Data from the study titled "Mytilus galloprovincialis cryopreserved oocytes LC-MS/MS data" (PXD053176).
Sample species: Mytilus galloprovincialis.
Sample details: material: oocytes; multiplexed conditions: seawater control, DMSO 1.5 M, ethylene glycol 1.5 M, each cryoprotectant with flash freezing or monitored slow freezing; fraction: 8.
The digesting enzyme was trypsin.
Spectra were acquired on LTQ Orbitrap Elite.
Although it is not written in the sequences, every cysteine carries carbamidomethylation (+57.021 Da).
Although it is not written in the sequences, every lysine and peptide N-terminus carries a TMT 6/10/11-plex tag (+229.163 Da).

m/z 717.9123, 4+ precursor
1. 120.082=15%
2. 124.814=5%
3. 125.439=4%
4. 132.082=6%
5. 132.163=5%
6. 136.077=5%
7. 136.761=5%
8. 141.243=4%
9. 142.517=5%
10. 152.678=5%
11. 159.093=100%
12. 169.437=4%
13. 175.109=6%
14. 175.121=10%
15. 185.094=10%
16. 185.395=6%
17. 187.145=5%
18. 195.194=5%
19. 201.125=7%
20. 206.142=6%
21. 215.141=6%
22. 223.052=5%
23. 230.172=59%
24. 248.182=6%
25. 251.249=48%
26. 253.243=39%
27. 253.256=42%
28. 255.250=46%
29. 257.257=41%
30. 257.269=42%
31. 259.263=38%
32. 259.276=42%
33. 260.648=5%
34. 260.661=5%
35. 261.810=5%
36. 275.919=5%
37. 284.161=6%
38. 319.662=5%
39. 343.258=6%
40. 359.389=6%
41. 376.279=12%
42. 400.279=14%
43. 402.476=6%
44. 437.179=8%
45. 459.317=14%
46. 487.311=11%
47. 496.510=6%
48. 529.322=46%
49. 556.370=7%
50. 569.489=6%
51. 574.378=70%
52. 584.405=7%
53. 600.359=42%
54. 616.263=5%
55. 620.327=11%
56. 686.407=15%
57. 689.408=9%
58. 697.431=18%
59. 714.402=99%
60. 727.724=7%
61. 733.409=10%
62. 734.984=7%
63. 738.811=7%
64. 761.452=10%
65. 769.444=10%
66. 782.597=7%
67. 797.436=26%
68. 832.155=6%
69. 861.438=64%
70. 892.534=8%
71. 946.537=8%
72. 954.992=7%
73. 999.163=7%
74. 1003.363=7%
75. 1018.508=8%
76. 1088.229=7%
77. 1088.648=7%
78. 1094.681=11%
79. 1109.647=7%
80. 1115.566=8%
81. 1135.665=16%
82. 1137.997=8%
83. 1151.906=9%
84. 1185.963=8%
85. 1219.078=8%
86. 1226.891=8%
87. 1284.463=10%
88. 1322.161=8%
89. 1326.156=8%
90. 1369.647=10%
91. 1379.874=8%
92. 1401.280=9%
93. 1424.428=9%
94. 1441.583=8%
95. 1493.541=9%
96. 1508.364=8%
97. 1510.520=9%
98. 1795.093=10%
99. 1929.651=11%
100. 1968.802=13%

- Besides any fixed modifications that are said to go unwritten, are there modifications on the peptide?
  Yes, this peptide has oxidation on M6.

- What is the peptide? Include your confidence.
  GIEANM[Oxidation]WLTTLSFIKDPTK
Probability correct: 99%

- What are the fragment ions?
  imm F (120.082), imm W (159.093), tag ion (230.172), y1 (376.279), b2 (400.279), y2-H2O (459.317), b3 (529.322), y3-H2O (556.370), y3 (574.378), b4 (600.359), a5 (686.407), y4 (689.408), y8^2+ (697.431), b5 (714.402), b6-CH4SO (797.436), b6 (861.438)